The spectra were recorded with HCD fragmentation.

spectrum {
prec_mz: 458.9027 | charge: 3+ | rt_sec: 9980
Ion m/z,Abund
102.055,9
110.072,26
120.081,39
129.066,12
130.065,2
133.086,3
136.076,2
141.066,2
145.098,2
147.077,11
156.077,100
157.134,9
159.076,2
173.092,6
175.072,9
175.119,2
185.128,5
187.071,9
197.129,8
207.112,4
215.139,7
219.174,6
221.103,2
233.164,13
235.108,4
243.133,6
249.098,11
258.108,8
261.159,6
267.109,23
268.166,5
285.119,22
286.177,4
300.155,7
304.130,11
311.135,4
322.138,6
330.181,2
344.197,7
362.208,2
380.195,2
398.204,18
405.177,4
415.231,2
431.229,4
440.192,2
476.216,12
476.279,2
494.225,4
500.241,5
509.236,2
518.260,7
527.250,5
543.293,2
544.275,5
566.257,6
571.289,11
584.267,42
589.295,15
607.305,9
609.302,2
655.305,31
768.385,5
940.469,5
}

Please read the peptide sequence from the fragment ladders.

Neutral precursor mass: 1373.686 Da, from m/z 458.9027 at charge 3+.

y series | from C-terminus | start H2O + H+ (19.018):
y1 156.077: +137.059 = H
y2 285.119: +129.042 = E
y3 398.204: +113.085 = L/I
y4 527.250: +129.046 = E
y5 584.267: +57.017 = G
y6 655.305: +71.038 = A
y7 768.385: +113.080 = L/I
y9 940.469: +172.084 = possibly A + T
Step from the final y ion to the whole peptide (MH+): 434.22 = residues left unassigned

b ions: N-terminus first, starting mass one proton (1.007):
b2 175.072: +174.065 = tentatively S + S
b3 322.138: +147.066 = F
b? 607.305: +285.167 = possibly V + W

b 322.138 plus y 940.469 differs from the neutral mass plus two protons by 113.09 = L/I

Sequence with mass gaps: {174.065}FL{172.084}LAGELEH. L = Leu or Ile.

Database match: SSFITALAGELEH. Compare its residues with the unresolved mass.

SS accounts for the 174.065 gap (calc. 174.064).
TA accounts for the 172.084 gap (calc. 172.085).
Calculated mass 1373.683 Da; observed 1373.686 Da.

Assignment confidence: 0.99
Assignments: y1 = 156.08 | y2 = 285.12 | y3 = 398.20 | y4 = 527.25 | y5 = 584.27 | y6 = 655.31 | y7 = 768.39 | y9 = 940.47 | b2 = 175.07 | b3 = 322.14 | b6 = 607.31 | y2-H2O = 267.11 | y3-H2O = 380.20 | y4-H2O = 509.24 | y5-H2O = 566.26 | b3-H2O = 304.13 | b5-H2O = 518.26 | b6-H2O = 589.30 | a2 = 147.08 | internal-AG = 129.07 | internal-TA-CO = 145.10 | internal-AL-CO = 157.13 | internal-GE-CO = 159.08 | internal-TA = 173.09 | internal-AL = 185.13 | internal-GE = 187.07 | internal-IT-H2O = 197.13 | internal-SF-CO = 207.11 | internal-IT = 215.14 | internal-FI-CO = 233.16 | internal-SF = 235.11 | internal-EL = 243.13 | internal-AGE = 258.11 | internal-FI = 261.16 | internal-ITA-H2O = 268.17 | internal-ITA = 286.18 | internal-GEL = 300.16 | internal-FIT-H2O = 344.20 | internal-FIT = 362.21 | imm. E = 102.06 | imm. H = 110.07 | imm. F = 120.08